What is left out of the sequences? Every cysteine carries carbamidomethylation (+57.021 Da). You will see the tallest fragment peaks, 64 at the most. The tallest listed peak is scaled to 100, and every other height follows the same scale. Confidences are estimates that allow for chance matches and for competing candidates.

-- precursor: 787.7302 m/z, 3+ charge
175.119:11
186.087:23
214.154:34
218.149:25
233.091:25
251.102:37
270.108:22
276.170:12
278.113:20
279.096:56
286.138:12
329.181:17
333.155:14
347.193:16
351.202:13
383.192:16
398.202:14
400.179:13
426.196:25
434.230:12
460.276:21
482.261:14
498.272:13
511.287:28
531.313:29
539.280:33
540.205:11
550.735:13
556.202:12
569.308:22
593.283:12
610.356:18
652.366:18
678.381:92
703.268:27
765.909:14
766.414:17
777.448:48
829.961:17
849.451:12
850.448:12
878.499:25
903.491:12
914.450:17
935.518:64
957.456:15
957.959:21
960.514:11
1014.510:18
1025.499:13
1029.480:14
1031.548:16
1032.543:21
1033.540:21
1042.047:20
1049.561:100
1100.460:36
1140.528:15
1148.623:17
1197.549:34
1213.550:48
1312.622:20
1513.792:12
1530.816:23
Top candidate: YDYNFKPGDIVNGTVFALEAK, very strong, 99%
Calculated mass: 2360.1689 Da
Error: -0.0 ppm
Intensity explained: 68%
Cleavages seen: 16 of 20
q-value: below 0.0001
Precursor neutral mass: 2360.169 Da
Order not fixed by the main ion series: Y1-D2, P7-D9, A20-K21
Peak annotations: 218.149 = y2 +AK, 347.193 = y3 +E, 460.276 = y4 +L, 531.313 = y5 +A, 678.381 = y6 +F, 777.448 = y7 +V, 878.499 = y8 +T, 935.518 = y9 +G, 1049.561 = y10 +N, 1148.623 = y11 +V, 1530.816 = y15, 765.909 = y15(2+), 829.961 = y16(2+) +K, 903.491 = y17(2+) +F, 960.514 = y18(2+) +N, 1042.047 = y19(2+) +Y, 279.096 = b2 +YD, 556.202 = b4 +YN, 703.268 = b5 +F, 1100.460 = b9, 550.735 = b9(2+), 1213.550 = b10 +I, 1312.622 = b11 +V, 329.181 = y3-H2O, 1031.548 = y10-H2O, 1032.543 = y10-NH3, 1513.792 = y15-NH3, 1033.540 = y19-NH3(2+), 251.102 = a2, 270.108 = int PGD, 276.170 = int FK, 278.113 = int YN, 286.138 = int GDI, 383.192 = int PGDI, 398.202 = int KPGD, 482.261 = int PGDIV, 540.205 = int DYNF, 766.414 = y15(2+) M+1

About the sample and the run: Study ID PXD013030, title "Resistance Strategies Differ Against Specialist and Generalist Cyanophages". Sample conditions: organism: Synechococcus; treatment: uninfected. For digestion, trypsin was used. Which instrument and fragmentation? Q Exactive and HCD.